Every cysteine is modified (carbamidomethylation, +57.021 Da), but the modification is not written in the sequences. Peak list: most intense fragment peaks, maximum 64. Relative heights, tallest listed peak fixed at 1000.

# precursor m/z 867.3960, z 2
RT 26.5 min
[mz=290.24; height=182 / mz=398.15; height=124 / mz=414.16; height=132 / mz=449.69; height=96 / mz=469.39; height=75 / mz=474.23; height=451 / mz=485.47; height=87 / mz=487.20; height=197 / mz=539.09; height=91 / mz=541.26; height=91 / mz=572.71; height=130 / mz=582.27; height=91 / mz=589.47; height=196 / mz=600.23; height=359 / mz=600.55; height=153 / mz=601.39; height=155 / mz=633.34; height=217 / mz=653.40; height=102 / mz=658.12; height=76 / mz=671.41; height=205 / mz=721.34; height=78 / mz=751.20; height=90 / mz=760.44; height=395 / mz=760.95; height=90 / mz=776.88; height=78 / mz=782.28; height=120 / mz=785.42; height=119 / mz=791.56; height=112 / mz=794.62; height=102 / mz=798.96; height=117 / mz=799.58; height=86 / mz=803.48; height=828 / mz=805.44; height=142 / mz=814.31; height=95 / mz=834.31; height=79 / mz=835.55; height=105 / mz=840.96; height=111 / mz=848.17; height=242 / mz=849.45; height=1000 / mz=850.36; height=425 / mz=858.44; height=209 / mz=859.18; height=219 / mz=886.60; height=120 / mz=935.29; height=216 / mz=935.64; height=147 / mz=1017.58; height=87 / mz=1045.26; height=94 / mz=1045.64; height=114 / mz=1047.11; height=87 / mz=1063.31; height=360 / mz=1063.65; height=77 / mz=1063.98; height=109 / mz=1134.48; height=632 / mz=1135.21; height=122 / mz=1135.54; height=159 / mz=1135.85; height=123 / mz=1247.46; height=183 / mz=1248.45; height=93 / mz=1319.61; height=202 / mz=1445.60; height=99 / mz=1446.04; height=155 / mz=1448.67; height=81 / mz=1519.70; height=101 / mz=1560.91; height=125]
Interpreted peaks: {"290.24": "y(2)", "398.15": "b(4)-18", "469.39": "b(5)-18", "487.20": "b(5)", "582.27": "b(6)-18", "600.23": "b(6)", "653.40": "b(7)-18", "671.41": "b(7)", "782.28": "b(8)-17", "799.58": "b(8)", "848.17": "y(7)", "858.44": "parent-18^2", "886.60": "b(9)", "935.29": "y(8)", "1063.31": "y(9)", "1134.48": "y(10)", "1247.46": "y(11)", "1248.45": "y(11) iso1"}
Proposed peptide: SKAEALAQSGEQEDDR - almost certain, 99%
PTMs: none
Elemental formula: C68H112N22O31
Theoretical neutral mass: 1732.7864 Da
Mass error: -5.2 ppm
Intensity explained: 31%
Cleavages seen: 6 of 15
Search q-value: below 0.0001
Source protein: proline--tRNA ligase (AB1Y20_000648, A0AB34K5F4)

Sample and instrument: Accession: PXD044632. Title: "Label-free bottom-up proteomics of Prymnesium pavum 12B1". Source organism: Prymnesium parvum. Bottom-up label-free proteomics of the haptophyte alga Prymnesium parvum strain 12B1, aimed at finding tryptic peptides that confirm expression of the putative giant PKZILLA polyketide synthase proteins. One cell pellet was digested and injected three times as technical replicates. Conditions of this sample: strain: 12B1; material: lyophilized cell pellet; extract: tryptic peptides (urea/SDS lysate). Digestion was done with trypsin. Spectra were acquired by CID fragmentation; the instrument was Orbitrap Fusion. Expect fragment mass errors of up to 0.5 m/z.